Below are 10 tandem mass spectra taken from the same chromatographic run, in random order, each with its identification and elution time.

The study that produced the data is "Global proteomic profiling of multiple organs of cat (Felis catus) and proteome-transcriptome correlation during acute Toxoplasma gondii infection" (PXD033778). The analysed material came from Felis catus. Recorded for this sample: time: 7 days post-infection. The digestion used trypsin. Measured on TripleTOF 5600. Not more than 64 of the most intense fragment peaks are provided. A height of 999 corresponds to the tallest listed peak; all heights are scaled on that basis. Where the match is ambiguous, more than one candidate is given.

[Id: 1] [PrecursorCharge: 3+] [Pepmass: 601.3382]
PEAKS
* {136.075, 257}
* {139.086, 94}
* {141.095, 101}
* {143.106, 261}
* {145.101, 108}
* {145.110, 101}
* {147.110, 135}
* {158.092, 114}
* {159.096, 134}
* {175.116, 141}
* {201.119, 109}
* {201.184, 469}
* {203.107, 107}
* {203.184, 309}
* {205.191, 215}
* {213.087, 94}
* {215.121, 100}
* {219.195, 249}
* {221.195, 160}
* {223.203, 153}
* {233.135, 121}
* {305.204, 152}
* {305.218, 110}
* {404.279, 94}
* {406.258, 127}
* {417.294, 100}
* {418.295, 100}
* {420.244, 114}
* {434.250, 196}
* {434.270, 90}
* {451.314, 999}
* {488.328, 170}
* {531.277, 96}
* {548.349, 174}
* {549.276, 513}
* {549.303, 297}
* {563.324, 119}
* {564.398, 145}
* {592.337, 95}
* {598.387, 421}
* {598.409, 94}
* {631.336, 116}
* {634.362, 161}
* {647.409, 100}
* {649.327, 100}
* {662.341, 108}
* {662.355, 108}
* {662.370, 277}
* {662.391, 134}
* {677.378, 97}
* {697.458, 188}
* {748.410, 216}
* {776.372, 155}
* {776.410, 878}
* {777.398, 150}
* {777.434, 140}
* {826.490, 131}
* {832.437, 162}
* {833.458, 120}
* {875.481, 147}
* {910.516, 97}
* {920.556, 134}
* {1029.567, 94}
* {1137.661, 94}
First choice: (itraq8)-EDLNVTEVFK(itraq8)
Reliability: 0.99
Fragment assignments:
| m/z | ion |
|---|---|
| 451.314 | y1 |
| 598.387 | y2 |
| 697.458 | y3 |
| 826.490 | y4 |
| 434.250 | b1 |
| 549.276 | b2 |
| 662.370 | b3 |
| 776.410 | b4 |
| 875.481 | b5 |
| 910.516 | y5-17 |
| 531.277 | b2-18 |
| 406.258 | a1 |
| 634.362 | a3 |
| 748.410 | a4 |
RT (min): 36.7

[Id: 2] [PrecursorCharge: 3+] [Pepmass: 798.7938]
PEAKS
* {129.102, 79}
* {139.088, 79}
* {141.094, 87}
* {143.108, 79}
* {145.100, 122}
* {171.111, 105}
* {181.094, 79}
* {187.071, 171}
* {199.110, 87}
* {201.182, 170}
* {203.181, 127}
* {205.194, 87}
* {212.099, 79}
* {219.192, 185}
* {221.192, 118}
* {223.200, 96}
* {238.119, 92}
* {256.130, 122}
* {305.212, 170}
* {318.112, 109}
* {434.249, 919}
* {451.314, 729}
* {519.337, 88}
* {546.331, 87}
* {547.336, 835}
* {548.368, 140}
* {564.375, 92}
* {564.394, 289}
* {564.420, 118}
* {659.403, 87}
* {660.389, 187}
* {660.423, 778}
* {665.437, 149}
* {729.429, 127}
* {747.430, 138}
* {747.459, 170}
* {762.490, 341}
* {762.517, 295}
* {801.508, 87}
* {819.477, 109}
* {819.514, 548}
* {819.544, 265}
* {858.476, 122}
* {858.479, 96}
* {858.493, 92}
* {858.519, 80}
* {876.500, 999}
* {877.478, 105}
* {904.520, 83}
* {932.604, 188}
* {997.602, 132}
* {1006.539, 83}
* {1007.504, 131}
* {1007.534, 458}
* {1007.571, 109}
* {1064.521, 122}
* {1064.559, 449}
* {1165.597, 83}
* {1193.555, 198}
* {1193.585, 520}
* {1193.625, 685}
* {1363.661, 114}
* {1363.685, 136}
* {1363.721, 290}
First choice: (itraq8)-EIISEMGELGVLGPTIK(itraq8)
Reliability: 0.99
Fragment assignments:
| m/z | ion |
|---|---|
| 451.314 | y1 |
| 564.394 | y2 |
| 665.437 | y3 |
| 762.490 | y4 |
| 819.514 | y5 |
| 932.604 | y6 |
| 434.249 | b1 |
| 547.336 | b2 |
| 660.423 | b3 |
| 747.459 | b4 |
| 876.500 | b5 |
| 1007.534 | b6 |
| 1064.559 | b7 |
| 1193.585 | b8 |
| 1363.721 | b10 |
| 801.508 | y5-18 |
| 729.429 | b4-18 |
| 858.493 | b5-18 |
| 519.337 | a2 |
| 1165.597 | a8 |
| 171.111 | internal LG |
| 187.071 | internal GE |
| 238.119 | internal GPT-18 |
| 256.130 | internal GPT |
| 318.112 | internal EMG |
| 305.212 | whole tag |
RT (min): 48.8

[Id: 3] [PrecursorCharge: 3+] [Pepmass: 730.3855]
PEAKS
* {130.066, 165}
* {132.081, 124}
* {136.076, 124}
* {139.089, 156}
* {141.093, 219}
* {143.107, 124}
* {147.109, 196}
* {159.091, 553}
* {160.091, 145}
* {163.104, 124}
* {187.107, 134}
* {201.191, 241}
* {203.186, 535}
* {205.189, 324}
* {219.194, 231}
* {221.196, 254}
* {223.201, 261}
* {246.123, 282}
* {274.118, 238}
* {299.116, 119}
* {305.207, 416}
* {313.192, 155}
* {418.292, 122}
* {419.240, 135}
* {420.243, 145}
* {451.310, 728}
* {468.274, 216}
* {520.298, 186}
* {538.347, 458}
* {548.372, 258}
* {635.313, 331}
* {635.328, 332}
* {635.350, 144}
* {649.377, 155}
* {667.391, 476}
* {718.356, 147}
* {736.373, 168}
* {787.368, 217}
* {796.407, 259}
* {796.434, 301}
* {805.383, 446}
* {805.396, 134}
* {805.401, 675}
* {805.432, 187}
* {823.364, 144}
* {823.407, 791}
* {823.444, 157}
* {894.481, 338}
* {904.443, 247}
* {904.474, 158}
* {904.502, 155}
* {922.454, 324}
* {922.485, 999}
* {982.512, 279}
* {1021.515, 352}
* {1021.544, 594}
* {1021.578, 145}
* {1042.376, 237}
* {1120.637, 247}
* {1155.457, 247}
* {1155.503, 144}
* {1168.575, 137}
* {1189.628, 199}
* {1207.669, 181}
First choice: (itraq8)-NTDTSVVVSWEESK(itraq8)
Reliability: 0.99
Fragment assignments:
| m/z | ion |
|---|---|
| 451.310 | y1 |
| 538.347 | y2 |
| 667.391 | y3 |
| 796.434 | y4 |
| 982.512 | y5 |
| 520.298 | b2 |
| 635.328 | b3 |
| 736.373 | b4 |
| 823.407 | b5 |
| 922.485 | b6 |
| 1021.544 | b7 |
| 1207.669 | b9 |
| 649.377 | y3-18 |
| 718.356 | b4-18 |
| 805.401 | b5-18 |
| 904.474 | b6-18 |
| 1189.628 | b9-18 |
| 894.481 | a6 |
| 187.107 | internal SV |
| 246.123 | internal SW-28 |
| 274.118 | internal SW |
| 159.091 | immonium W |
RT (min): 34.1

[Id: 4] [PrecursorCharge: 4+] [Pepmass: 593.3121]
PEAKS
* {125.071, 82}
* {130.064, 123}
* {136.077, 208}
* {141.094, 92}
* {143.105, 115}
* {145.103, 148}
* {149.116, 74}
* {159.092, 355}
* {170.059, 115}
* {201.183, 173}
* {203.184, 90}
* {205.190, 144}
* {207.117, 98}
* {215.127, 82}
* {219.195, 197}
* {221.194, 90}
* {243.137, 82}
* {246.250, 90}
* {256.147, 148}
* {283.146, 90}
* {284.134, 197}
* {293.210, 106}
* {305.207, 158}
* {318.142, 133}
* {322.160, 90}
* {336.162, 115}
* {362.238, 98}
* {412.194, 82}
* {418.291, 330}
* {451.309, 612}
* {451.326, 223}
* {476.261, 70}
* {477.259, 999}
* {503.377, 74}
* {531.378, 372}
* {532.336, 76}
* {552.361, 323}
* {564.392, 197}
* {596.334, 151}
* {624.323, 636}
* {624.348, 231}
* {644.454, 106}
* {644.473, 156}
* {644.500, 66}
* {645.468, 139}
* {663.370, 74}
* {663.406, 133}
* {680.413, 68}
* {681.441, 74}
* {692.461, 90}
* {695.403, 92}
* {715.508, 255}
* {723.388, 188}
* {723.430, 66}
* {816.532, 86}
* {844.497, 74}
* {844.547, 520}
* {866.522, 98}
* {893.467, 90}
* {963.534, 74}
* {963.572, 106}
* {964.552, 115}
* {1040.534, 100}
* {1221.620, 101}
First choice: (itraq8)-GDFVTSFYWPWQTK(itraq8)
Reliability: 0.99
Fragment assignments:
| m/z | ion |
|---|---|
| 451.326 | y1 |
| 552.361 | y2 |
| 680.413 | y3 |
| 963.572 | y5 |
| 362.238 | b1 |
| 477.259 | b2 |
| 624.323 | b3 |
| 723.388 | b4 |
| 1221.620 | b8 |
| 663.406 | y3-17 |
| 893.467 | b6-18 |
| 1040.534 | b7-18 |
| 596.334 | a3 |
| 695.403 | a4 |
| 412.194 | internal PWQ |
| 136.077 | immonium Y |
| 159.092 | immonium W |
RT (min): 50.9

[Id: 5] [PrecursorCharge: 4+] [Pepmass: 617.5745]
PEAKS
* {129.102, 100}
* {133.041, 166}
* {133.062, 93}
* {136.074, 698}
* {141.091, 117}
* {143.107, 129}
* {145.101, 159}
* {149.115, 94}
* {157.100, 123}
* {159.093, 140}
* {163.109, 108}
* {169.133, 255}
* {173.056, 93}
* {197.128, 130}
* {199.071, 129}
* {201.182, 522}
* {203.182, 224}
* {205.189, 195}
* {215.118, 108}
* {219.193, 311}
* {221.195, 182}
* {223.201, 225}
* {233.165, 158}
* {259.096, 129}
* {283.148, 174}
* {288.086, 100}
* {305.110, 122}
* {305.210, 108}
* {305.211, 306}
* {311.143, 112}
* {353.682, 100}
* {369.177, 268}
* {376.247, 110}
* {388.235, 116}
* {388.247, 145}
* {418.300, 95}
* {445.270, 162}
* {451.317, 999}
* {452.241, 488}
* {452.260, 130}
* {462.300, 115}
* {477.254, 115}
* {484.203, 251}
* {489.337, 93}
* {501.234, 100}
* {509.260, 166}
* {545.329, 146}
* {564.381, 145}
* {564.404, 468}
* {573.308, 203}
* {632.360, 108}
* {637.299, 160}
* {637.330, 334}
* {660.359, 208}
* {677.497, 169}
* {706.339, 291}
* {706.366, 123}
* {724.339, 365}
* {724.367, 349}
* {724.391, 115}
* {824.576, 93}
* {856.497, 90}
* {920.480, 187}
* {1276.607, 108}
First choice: (itraq8)-M(ox)GQSPVGDDC(cam)LYFLLK(itraq8)
Reliability: 0.99
Fragment assignments:
| m/z | ion |
|---|---|
| 451.317 | y1 |
| 564.404 | y2 |
| 677.497 | y3 |
| 452.241 | b1 |
| 509.260 | b2 |
| 637.330 | b3 |
| 724.367 | b4 |
| 920.480 | b6 |
| 445.270 | b2-64 |
| 660.359 | b4-64 |
| 706.339 | b4-18 |
| 369.177 | internal PVGD |
| 484.203 | internal PVGDD |
| 136.074 | immonium Y |
| 305.211 | whole tag |
RT (min): 45.3

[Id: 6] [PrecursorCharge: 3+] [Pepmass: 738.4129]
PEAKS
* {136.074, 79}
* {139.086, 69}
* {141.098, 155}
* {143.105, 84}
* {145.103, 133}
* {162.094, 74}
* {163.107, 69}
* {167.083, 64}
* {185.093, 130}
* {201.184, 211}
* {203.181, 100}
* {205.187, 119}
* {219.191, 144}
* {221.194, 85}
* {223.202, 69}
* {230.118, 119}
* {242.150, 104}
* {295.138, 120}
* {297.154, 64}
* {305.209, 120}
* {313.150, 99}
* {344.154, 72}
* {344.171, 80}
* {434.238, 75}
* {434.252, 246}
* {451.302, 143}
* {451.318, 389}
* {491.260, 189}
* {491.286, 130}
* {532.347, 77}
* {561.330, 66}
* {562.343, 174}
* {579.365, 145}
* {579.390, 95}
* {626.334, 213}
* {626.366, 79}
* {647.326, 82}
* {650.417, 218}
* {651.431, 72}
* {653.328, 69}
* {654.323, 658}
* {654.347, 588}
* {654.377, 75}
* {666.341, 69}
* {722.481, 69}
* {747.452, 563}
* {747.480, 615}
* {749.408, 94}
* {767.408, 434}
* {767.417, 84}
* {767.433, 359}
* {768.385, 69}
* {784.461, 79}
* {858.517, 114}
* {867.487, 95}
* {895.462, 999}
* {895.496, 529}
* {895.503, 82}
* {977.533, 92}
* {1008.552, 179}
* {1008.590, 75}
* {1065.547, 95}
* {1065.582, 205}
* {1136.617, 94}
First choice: (itraq8)-EGYLQIGATTQPAQK(itraq8)
Reliability: 0.99
Fragment assignments:
| m/z | ion |
|---|---|
| 451.318 | y1 |
| 579.365 | y2 |
| 650.417 | y3 |
| 747.480 | y4 |
| 434.252 | b1 |
| 491.286 | b2 |
| 654.347 | b3 |
| 767.417 | b4 |
| 895.496 | b5 |
| 1008.552 | b6 |
| 1065.582 | b7 |
| 1136.617 | b8 |
| 562.343 | y2-17 |
| 749.408 | b4-18 |
| 626.334 | a3 |
| 867.487 | a5 |
| 242.150 | internal IGA |
| 297.154 | internal QPA |
| 136.074 | immonium Y |
| 305.209 | whole tag |
RT (min): 29.6

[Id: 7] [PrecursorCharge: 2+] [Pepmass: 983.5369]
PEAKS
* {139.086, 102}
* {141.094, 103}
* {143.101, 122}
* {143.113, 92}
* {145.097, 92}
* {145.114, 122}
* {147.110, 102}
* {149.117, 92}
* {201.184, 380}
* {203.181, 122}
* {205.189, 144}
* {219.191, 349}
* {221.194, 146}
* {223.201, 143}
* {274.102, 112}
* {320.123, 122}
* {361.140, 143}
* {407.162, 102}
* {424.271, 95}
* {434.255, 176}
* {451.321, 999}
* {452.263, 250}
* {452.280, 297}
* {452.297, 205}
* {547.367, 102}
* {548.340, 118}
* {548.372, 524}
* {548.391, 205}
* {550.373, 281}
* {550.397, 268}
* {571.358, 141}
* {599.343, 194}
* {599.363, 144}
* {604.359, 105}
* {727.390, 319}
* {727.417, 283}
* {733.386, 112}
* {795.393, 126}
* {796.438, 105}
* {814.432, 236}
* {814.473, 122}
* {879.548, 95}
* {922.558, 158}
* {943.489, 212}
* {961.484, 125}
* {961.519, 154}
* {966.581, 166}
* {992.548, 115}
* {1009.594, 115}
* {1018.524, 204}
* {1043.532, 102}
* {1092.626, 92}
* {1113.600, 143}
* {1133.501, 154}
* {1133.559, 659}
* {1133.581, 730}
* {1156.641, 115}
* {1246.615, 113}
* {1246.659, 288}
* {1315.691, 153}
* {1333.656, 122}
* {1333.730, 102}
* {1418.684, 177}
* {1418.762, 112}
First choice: (itraq8)-ELGEYFLFDPK(itraq8)
Reliability: 0.99
Fragment assignments:
| m/z | ion |
|---|---|
| 451.321 | y1 |
| 548.372 | y2 |
| 434.255 | b1 |
| 604.359 | b3 |
| 1043.532 | b6 |
| 1156.641 | b7 |
RT (min): 45.8

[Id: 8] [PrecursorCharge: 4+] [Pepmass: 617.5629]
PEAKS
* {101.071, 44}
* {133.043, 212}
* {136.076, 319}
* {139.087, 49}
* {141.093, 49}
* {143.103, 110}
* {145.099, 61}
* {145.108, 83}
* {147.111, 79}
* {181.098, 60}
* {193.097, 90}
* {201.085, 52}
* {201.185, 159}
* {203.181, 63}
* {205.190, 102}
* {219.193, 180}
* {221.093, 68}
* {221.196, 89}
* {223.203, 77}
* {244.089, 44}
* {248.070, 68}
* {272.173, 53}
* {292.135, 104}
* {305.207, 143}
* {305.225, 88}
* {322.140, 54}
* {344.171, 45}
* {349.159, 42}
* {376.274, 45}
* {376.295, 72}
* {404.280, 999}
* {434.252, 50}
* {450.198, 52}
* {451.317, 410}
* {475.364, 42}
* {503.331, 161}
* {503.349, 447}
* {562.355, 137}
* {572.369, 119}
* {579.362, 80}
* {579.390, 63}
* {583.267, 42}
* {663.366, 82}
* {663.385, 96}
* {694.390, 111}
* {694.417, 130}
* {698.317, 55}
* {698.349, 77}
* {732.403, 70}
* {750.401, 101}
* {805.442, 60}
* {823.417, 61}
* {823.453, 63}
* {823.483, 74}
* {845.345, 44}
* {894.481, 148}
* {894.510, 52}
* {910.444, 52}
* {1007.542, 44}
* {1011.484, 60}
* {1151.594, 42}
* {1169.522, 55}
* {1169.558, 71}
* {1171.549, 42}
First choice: (itraq8)-VVC(cam)SC(cam)TTGYQLAEDQK(itraq8)
Reliability: 0.99
Fragment assignments:
| m/z | ion |
|---|---|
| 451.317 | y1 |
| 694.390 | y3 |
| 823.453 | y4 |
| 894.481 | y5 |
| 404.280 | b1 |
| 503.349 | b2 |
| 663.385 | b3 |
| 750.401 | b4 |
| 910.444 | b5 |
| 1011.484 | b6 |
| 1169.558 | b8 |
| 562.355 | y2-17 |
| 805.442 | y4-18 |
| 732.403 | b4-18 |
| 193.097 | internal GY-28 |
| 201.085 | internal AE |
| 221.093 | internal GY |
| 248.070 | internal C(cam)S |
| 322.140 | internal TGY |
| 450.198 | internal TGYQ |
| 101.071 | immonium Q |
| 133.043 | immonium C(cam) |
| 136.076 | immonium Y |
RT (min): 29.0

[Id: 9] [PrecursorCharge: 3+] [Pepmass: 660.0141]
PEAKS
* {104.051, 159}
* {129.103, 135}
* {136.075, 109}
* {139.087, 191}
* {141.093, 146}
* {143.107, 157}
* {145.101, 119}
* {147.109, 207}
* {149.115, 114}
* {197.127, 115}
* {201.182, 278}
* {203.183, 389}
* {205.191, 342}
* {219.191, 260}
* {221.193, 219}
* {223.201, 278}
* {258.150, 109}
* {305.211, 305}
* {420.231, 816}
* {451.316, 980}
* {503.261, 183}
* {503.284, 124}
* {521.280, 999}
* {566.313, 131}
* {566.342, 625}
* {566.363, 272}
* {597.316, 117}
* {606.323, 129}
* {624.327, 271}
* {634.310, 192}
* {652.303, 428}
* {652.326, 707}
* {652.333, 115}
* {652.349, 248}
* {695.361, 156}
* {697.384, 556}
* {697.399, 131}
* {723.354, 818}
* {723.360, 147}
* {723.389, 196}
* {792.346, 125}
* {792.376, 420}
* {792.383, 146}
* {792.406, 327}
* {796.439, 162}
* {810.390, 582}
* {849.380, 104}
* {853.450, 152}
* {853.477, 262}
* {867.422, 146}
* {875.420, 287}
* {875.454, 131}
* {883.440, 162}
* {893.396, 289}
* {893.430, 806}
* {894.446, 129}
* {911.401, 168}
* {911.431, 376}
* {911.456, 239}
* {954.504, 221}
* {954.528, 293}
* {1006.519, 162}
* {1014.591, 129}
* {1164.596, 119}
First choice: (itraq8)-DTMASTITGVMDK(itraq8)
Reliability: 0.99
Fragment assignments:
| m/z | ion |
|---|---|
| 451.316 | y1 |
| 566.342 | y2 |
| 697.384 | y3 |
| 796.439 | y4 |
| 853.477 | y5 |
| 954.528 | y6 |
| 420.231 | b1 |
| 521.280 | b2 |
| 652.326 | b3 |
| 723.360 | b4 |
| 810.390 | b5 |
| 911.456 | b6 |
| 503.284 | b2-18 |
| 634.310 | b3-18 |
| 792.383 | b5-18 |
| 893.430 | b6-18 |
| 1006.519 | b7-18 |
| 1164.596 | b9-18 |
| 624.327 | a3 |
| 883.440 | a6 |
| 104.051 | immonium M |
| 305.211 | whole tag |
RT (min): 37.3

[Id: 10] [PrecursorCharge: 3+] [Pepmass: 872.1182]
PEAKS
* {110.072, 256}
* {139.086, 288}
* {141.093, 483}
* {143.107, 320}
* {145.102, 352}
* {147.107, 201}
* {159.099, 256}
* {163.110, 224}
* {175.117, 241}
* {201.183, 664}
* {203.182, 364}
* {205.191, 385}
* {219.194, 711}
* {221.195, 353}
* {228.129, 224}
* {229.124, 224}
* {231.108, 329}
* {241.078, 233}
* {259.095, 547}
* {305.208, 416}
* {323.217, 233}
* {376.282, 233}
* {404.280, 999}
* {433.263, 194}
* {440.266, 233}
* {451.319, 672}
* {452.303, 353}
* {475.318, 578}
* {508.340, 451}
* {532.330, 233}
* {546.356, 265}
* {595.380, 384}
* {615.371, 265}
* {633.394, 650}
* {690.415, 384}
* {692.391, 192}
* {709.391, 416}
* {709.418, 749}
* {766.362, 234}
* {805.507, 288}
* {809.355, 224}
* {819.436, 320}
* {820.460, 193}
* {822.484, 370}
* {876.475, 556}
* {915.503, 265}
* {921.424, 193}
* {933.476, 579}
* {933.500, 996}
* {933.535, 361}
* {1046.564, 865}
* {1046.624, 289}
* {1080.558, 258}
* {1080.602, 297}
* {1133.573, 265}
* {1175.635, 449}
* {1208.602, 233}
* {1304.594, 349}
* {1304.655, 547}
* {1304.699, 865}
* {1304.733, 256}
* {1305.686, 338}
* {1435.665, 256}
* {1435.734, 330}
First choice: (itraq8)-VAGTGEGGLEEMVEELNSGK(itraq8)
Reliability: 0.99
Fragment assignments:
| m/z | ion |
|---|---|
| 451.319 | y1 |
| 508.340 | y2 |
| 595.380 | y3 |
| 709.418 | y4 |
| 822.484 | y5 |
| 1080.602 | y7 |
| 404.280 | b1 |
| 475.318 | b2 |
| 532.330 | b3 |
| 633.394 | b4 |
| 690.415 | b5 |
| 819.436 | b6 |
| 876.475 | b7 |
| 933.500 | b8 |
| 1046.564 | b9 |
| 1175.635 | b10 |
| 1304.655 | b11 |
| 692.391 | y4-17 |
| 933.535 | y6-18 |
| 615.371 | b4-18 |
| 376.282 | a1 |
| 259.095 | internal EE |
RT (min): 46.7